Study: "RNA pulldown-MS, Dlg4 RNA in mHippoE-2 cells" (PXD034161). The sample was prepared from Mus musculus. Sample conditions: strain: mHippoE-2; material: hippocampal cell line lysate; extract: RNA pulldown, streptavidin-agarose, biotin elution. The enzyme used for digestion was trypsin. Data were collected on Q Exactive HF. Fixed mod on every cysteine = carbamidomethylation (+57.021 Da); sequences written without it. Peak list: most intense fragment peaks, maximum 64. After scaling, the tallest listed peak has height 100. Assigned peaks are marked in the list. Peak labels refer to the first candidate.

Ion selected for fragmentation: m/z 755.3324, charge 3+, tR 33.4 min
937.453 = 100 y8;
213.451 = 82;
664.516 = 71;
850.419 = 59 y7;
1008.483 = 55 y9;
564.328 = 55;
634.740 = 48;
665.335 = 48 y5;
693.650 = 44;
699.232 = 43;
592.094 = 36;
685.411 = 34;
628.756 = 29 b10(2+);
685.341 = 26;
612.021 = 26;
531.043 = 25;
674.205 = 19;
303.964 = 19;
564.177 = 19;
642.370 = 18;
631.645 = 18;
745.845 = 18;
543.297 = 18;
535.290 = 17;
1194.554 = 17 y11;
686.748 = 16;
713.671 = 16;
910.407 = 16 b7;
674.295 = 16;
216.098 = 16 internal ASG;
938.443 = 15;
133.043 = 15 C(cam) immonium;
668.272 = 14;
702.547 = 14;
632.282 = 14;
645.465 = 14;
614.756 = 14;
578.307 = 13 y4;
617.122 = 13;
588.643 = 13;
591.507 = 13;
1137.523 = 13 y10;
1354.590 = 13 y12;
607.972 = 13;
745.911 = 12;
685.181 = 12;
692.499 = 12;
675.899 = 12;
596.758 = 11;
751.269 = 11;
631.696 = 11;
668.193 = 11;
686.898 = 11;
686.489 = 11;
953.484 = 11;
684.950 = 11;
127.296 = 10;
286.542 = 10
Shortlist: {"RKEYM[Oxidation]DACGEASGQSFQQR": "good"}
Formula: C91H142N30O34S2 | Calculated monoisotopic mass: 2262.9746 Da | Taxon: Mus musculus